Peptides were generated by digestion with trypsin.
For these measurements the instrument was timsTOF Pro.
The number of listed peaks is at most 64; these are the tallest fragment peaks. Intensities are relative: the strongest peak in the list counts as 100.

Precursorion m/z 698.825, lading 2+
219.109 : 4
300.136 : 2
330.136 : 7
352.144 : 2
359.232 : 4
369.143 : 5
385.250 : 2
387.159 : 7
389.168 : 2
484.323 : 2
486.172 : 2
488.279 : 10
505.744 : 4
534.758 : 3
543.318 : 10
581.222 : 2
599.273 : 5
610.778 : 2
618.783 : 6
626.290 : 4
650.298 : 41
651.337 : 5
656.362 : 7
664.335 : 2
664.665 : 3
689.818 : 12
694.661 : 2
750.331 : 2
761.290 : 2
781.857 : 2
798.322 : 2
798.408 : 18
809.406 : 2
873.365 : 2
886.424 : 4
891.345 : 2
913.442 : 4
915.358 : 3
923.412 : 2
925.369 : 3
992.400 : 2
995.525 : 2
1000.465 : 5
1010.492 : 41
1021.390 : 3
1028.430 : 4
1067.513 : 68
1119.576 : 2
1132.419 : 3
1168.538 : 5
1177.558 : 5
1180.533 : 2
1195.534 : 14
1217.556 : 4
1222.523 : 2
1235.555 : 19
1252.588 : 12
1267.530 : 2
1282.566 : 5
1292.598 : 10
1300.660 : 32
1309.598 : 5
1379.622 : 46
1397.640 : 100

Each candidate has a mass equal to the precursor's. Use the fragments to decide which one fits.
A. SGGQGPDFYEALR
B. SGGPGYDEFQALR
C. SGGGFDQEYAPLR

Answer: A, SGGQGPDFYEALR. Compare the matched b and y ions: 12 for A, 3 for B and 4 for C.

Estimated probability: 99%
Fragment annotation:
  359.232 y3
  488.279 y4
  651.337 y5
  798.408 y6
  913.442 y7
  1010.492 y8
  505.744 y8^2
  1067.513 y9
  1252.588 y11
  1309.598 y12
  330.136 b4
  387.159 b5
  1222.523 b12
  1177.558 y10-H2O
  1235.555 y11-NH3
  1292.598 y12-NH3
  369.143 b5-H2O
  581.222 b7-H2O
  891.345 b9-H2O
  1021.390 b10-NH3
  689.818 p-H2O^2